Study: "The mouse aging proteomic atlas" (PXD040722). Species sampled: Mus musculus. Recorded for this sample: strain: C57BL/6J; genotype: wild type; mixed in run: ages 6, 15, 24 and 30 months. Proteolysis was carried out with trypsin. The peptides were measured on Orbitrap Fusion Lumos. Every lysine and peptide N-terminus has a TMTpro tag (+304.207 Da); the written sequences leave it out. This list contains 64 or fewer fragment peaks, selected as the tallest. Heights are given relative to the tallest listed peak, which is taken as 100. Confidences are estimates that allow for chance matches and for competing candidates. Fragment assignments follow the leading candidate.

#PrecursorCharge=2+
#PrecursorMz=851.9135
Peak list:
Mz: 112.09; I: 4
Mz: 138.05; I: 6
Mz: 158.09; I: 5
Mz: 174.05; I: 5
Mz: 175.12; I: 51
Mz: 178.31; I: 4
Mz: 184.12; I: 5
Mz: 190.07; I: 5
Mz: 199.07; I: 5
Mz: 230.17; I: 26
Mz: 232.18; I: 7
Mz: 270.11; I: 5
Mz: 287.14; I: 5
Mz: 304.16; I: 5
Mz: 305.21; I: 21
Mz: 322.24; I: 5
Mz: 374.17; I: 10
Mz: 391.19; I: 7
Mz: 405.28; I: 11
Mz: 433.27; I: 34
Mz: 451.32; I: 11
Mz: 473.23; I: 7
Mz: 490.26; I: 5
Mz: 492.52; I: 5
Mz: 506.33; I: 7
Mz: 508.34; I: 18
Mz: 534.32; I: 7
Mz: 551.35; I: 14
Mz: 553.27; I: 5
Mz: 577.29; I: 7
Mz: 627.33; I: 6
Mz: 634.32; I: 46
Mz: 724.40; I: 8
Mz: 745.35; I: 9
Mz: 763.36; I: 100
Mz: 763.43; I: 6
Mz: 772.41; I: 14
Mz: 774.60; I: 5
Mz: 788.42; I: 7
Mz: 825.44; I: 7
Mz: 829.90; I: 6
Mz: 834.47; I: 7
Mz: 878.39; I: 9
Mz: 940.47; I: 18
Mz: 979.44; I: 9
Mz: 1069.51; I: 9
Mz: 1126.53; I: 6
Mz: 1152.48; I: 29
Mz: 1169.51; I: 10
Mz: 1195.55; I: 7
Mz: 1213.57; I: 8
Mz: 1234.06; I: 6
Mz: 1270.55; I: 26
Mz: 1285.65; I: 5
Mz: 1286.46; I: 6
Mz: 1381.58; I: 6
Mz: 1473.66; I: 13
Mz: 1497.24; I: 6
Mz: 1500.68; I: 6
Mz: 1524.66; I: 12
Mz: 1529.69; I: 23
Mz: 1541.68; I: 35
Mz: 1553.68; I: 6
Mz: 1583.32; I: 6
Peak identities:
175.12: y1 +R
304.16: y2 +E
391.19: y3 +S
490.26: y4 +V
577.29: y5 +S
634.32: y6 +G
763.36: y7 +E
878.39: y8 +D
979.44: y9 +T
1169.51: y10 +W[Trp->Kynurenin]
1270.55: y11 +T
433.27: b1 +Q
534.32: b2 +T
724.40: b3 +W[Trp->Kynurenin]
825.44: b4 +T
940.47: b5 +D
1069.51: b6 +E
1126.53: b7 +G
1213.57: b8 +S
158.09: y1-NH3
287.14: y2-NH3
374.17: y3-NH3
473.23: y4-NH3
745.35: y7-H2O
1152.48: y10-NH3
1195.55: b8-H2O
405.28: a1
506.33: a2
112.09: imm. R-NH3
305.21: intact tag
Sequence: QTW[Trp->Kynurenin]TDEGSVSER [fairly confident, 90%]
Modified residues: oxidation to kynurenine on W3; Calculated monoisotopic mass: 1701.8130 Da; Precursor mass error: -0.4 ppm; Backbone bonds with an ion: 11 of 11; Source protein: Endoplasmic reticulum aminopeptidase 1 (Erap1, Q9EQH2); Protein's organism: Mus musculus; Order not shown by the fragments: none